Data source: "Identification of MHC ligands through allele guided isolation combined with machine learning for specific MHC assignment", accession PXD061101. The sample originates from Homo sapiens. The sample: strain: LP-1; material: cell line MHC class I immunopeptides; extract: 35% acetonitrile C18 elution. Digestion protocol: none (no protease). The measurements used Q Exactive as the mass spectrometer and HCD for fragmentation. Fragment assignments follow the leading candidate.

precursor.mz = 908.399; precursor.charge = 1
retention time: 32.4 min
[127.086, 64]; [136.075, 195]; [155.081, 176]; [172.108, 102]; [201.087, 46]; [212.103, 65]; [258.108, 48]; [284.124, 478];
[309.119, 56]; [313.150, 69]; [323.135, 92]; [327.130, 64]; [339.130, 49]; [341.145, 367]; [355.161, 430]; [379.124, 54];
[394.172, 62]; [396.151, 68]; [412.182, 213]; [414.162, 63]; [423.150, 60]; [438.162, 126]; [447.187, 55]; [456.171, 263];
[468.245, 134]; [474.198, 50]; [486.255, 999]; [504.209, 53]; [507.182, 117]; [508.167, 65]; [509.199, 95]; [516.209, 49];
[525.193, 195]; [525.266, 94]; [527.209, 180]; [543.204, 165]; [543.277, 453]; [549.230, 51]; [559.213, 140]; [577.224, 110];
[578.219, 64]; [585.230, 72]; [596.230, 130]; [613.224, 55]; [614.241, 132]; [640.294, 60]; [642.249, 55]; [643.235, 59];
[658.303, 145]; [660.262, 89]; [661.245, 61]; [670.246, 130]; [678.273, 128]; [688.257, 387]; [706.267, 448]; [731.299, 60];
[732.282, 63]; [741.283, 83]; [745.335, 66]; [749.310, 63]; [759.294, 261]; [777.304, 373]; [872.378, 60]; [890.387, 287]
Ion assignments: 486.26 = y5, 543.28 = y6 +G, 658.30 = y7 +D, 745.34 = y8 +S, 423.15 = b4, 577.22 = b6 +PG, 706.27 = b7 +E, 777.30 = b8 +A, 468.25 = y5-H2O, 525.27 = y6-H2O, 640.29 = y7-H2O, 559.21 = b6-H2O, 688.26 = b7-H2O, 759.29 = b8-H2O, 549.23 = a6, 678.27 = a7, 749.31 = a8, 890.39 = precursor-H2O, 127.09 = int GP-CO, 155.08 = int GP, 201.09 = int EA, 212.10 = int GPG, 258.11 = int GEA, 284.12 = int PGE, 327.13 = int DGPG, 341.15 = int GPGE, 355.16 = int PGEA, 136.08 = Imm-Y
Candidate peptides:
  YSDGPGEAL: 99%
Modified residues: none
Formula: C39H57N9O16
Theoretical neutral mass: 907.3923 Da
Protein: ATP-dependent RNA helicase DDX3X (DDX3X, O00571)
Protein positions: 243-251
Species: Homo sapiens
Measured neutral mass: 907.392 Da
Stretches of unproven order: P5-G6